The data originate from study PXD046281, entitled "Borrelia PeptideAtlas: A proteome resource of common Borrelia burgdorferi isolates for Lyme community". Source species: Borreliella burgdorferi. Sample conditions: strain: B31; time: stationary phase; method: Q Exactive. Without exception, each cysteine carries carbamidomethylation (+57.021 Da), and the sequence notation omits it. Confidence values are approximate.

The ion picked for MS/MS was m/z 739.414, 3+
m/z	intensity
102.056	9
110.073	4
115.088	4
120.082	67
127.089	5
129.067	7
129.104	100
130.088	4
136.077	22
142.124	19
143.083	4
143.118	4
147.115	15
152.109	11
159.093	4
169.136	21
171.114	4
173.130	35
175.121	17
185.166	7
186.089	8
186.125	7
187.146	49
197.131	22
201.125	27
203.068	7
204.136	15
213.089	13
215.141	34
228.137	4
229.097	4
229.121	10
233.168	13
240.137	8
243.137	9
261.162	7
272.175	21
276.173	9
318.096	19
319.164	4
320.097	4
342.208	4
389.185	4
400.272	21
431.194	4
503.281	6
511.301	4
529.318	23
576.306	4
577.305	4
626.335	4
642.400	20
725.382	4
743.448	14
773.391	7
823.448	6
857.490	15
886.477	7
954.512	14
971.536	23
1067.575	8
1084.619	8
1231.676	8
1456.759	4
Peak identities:
175.12,y1
272.18,y2
400.27,y3
529.32,y4
642.40,y5
743.45,y6
857.49,y7
971.54,y8
1084.62,y9
1231.68,y10
197.13,b2
511.30,y4-H2O
954.51,y8-NH3
626.34,b6-H2O
1456.76,b13-NH3
169.14,a2
342.21,internal VEI
102.06,imm. E
120.08,imm. F
Sequence: VPN[Deamidated]GFKVEIFLNNTIEKPR
Match confidence: moderate, 80%
Close rivals: VPNGFKVEIFLNNTIEKPR isolated at M+1 [very low, 15%]
Deamidation and a 13C precursor both add about 1 Da.
Neutral mass: 2215.220 Da